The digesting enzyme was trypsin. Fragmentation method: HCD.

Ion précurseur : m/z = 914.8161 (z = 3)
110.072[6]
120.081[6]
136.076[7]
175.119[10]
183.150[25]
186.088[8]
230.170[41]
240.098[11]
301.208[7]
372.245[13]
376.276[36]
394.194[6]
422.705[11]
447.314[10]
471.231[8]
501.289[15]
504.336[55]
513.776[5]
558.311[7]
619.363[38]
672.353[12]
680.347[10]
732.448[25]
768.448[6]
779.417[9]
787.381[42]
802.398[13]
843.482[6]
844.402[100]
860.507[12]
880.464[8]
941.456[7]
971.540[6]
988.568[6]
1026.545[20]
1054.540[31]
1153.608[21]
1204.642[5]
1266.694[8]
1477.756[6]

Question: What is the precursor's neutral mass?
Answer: It is 2741.426 Da, since (m/z − 1.00728) × 3 gives that value.

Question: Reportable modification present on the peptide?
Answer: Yes. Reportable: a TMT 6/10/11-plex tag on the N-terminus and a TMT 6/10/11-plex tag on K23.

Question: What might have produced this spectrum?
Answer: [+229.1629]-AAEGNDGPIVLGQSSEQQLDGAK[+229.1629]
Certainty: 99%

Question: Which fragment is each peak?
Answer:
m/z 186.088: int(GQ)
m/z 230.170: whole tag
m/z 301.208: b1
m/z 372.245: b2
m/z 376.276: y1
m/z 447.314: y2
m/z 501.289: b3
m/z 504.336: y3
m/z 558.311: b4
m/z 619.363: y4
m/z 672.353: b5
m/z 732.448: y5
m/z 787.381: b6
m/z 843.482: y6-NH3
m/z 844.402: b7
m/z 860.507: y6
m/z 941.456: b8
m/z 971.540: y7-NH3
m/z 988.568: y7
m/z 1026.545: a9
m/z 1054.540: b9
m/z 1153.608: b10
m/z 1204.642: y9
m/z 1266.694: b11